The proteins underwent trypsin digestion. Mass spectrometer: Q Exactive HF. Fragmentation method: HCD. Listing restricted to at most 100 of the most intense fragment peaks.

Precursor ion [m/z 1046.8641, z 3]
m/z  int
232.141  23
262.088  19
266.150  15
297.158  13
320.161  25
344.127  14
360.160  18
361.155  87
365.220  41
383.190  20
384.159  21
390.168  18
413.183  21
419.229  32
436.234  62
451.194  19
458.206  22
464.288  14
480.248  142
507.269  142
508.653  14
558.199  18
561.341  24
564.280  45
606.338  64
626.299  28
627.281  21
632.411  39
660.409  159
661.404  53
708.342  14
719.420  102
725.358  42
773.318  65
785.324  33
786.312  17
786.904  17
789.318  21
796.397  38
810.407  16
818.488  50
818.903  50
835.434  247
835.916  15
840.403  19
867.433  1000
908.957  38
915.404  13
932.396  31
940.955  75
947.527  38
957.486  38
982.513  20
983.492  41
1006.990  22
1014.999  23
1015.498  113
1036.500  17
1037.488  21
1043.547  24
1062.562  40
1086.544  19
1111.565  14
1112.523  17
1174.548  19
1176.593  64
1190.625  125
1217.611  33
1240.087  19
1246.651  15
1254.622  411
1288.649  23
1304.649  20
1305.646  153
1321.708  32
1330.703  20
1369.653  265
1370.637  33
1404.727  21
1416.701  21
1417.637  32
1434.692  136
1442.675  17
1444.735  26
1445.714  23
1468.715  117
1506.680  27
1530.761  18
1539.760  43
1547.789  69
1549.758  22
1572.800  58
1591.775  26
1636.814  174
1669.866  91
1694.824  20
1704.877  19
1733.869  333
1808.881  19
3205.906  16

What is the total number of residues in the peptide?
It contains 28 residues.

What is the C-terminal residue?
Arginine, symbol R.

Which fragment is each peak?
232.141 y2, 436.234 y4, 507.269 y5, 606.338 y6, 719.420 y7, 818.488 y8, 947.527 y9, 1062.562 y10, 1176.593 y11, 1305.646 y12, 1434.692 y13, 1547.789 y14, 1694.824 y15, 1808.881 y16, 1240.087 y22++, 561.341 b5, 660.409 b6, 1043.547 b10, 1217.611 b11, 1330.703 b12, 1444.735 b13, 1591.775 b14, 796.397 b14++, 1704.877 b15, 1416.701 y13-H2O, 1530.761 y14-NH3, 908.957 b16-NH3++, 1445.714 b26-NH3++, 632.411 a6, 320.161 int TAF, 419.229 int TAFV, 558.199 int PNDGC[Propionamide]

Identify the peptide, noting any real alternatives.
#1 KITAFVPNDGC[Propionamide]LNFIEENDEVLVAGFGR: very likely, 90%

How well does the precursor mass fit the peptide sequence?
The theoretical m/z is 1046.8570, which gives an error of +6.8 ppm.

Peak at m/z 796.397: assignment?
m/z 796.397 is assigned as b14++, that is, the first 14 residues (KITAFVPNDGCLNF), charge 2+.

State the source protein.
Small ribosomal subunit protein uS12 (RPS23, P62266), residues 80 to 107.

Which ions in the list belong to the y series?
y2, y4, y5, y6, y7, y8, y9, y10, y11, y12, y13, y14, y15, y16 and y22.